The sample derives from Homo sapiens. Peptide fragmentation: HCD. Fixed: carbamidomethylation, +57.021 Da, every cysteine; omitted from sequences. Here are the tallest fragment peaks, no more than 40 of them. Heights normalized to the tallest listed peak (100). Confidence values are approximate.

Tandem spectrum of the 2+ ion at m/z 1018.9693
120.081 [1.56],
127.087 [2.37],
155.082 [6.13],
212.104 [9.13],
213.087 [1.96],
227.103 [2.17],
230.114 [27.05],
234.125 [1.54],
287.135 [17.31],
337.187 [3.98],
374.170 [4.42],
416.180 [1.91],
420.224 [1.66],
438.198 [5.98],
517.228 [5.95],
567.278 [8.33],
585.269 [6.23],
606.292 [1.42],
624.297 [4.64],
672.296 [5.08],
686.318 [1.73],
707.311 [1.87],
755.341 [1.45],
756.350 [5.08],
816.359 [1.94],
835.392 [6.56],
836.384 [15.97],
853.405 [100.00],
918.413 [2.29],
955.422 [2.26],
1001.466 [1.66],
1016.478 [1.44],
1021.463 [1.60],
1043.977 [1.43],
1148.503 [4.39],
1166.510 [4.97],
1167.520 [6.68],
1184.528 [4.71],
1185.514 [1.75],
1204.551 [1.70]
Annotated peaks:
ion	m/z
y2 +PN	230.114
y3 +G	287.135
y4 +E	416.180
y5 +T	517.228
y8 +PAA	756.350
y9 +P	853.405
y10 +Y	1016.478
y12 +ST	1204.551
b6	686.318
b9 +FST	1021.463
b10 +Y	1184.528
y2-18	212.104
y2-17	213.087
y9-18	835.392
y9-17	836.384
b7-17	816.359
b10-18	1166.510
int. GP-28	127.087
int. GP	155.082
int. PE	227.103
int. PPAA	337.187
int. PEF	374.170
int. PNPE	438.198
int. PPAATE	567.278
int. PNPEF	585.269
int. PNPEFS	672.296
immonium F	120.081
b10-18 isotope	1167.520
First choice: FTPNPEFSTYPPAATEGPN
Probability: 0.99
Modified residues: none
Molecular formula: C93H129N21O31
Precursor error: +3.8 ppm
Bond coverage: 9 of 18
Organism: Homo sapiens
Stretches of unproven order: F1-E6, S8-T9, P12-A14, P18-N19